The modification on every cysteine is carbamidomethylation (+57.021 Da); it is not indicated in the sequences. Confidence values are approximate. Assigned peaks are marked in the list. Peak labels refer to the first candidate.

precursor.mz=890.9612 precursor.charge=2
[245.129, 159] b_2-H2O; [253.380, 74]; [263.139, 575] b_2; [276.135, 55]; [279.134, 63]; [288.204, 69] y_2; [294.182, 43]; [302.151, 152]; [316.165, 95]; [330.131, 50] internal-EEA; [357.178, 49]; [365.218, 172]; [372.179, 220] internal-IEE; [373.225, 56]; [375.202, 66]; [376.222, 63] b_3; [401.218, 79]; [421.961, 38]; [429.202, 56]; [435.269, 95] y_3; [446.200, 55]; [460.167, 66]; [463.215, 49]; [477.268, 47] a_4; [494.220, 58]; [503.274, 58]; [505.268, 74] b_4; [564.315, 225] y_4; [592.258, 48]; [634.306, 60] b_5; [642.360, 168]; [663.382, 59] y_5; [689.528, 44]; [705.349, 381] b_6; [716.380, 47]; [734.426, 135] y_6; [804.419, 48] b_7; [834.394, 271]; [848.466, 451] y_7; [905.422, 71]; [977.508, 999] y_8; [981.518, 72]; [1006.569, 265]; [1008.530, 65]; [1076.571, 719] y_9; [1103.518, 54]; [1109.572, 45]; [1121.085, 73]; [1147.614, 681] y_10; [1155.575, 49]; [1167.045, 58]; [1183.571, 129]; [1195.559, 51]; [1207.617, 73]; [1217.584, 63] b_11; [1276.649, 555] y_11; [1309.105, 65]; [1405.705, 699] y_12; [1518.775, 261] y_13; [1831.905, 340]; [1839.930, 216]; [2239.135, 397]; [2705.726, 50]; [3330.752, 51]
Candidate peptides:
1) YVIEEAVENAVEFLR | very strong, 99%
Modifications: none | Molecular formula: C81H125N19O26 | Calculated monoisotopic mass: 1779.9043 Da | Precursor error: +2.0 ppm | Intensity explained: 63% | Backbone bonds with an ion: 12 of 14 | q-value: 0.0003 | Order not shown by the fragments: Y1-V2, L14-R15

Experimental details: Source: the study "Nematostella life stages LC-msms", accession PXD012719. Taxon: Nematostella vectensis. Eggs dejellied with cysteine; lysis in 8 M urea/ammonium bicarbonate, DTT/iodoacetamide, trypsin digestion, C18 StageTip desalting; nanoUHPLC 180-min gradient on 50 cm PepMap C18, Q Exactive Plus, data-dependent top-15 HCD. The proteins were cleaved with trypsin. The peak lists were processed by MaxQuant, which moves fragments of known charge to their 1+ m/z.